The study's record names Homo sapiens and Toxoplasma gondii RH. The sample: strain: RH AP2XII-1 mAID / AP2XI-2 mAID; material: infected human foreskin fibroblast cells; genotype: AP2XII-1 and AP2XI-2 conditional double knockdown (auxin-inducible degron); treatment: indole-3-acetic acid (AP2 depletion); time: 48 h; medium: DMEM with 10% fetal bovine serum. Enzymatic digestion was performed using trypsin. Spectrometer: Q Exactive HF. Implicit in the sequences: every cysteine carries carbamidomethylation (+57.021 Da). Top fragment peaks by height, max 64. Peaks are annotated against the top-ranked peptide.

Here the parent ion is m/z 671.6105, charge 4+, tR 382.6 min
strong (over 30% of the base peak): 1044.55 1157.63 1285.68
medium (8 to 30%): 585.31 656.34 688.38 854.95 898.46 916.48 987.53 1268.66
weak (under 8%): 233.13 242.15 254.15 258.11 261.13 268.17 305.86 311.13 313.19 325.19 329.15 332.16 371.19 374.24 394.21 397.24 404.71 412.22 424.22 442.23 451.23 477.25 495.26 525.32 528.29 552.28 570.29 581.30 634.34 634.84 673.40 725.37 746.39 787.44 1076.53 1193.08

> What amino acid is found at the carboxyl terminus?
Lysine, K.

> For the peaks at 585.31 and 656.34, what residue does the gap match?
The spacing of 71.03 matches alanine (A), whose residue mass is 71.04.

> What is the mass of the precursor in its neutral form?
Evaluating 4 × (m/z − 1.00728) gives 2682.413 Da.

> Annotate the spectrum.
525.32: y4 | 688.38: y5 +Y | 787.44: y6 +V | 916.48: y7 +E | 987.53: y8 +A | 1044.55: y9 +G | 1157.63: y10 +I | 1285.68: y11 +Q | 261.13: b2 +M[+15.9949]I | 332.16: b3 +A | 528.29: b5 +PV | 585.31: b6 +G | 656.34: b7 +A | 1268.66: y11-NH3 | 634.34: y11-H2O++ | 634.84: y11-NH3++ | 854.95: y15-H2O++ | 268.17: b3-CH4SO | 725.37: b8-H2O | 233.13: a2 | 242.15: IQ internal | 254.15: PVG internal | 258.11: QE internal | 311.13: QEA-H2O internal | 313.19: AIQ internal | 325.19: APVG internal | 329.15: QEA internal | 371.19: IQE internal | 412.22: PVGAS internal | 442.23: IQEA internal

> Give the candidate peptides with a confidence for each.
M[+15.9949]IAPVGASTIQEAIQIGAEVYQHLK
Confidence in the match: 0.99

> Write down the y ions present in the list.
y4, y5, y6, y7, y8, y9, y10 and y11.

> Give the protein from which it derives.
Enolase 2 (ENO2, Q9BPL7, Toxoplasma gondii), residues 176 to 200.

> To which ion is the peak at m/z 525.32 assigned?
The annotation at m/z 525.32 is y4, which stands for the last 4 residues (QHLK), charge 1+.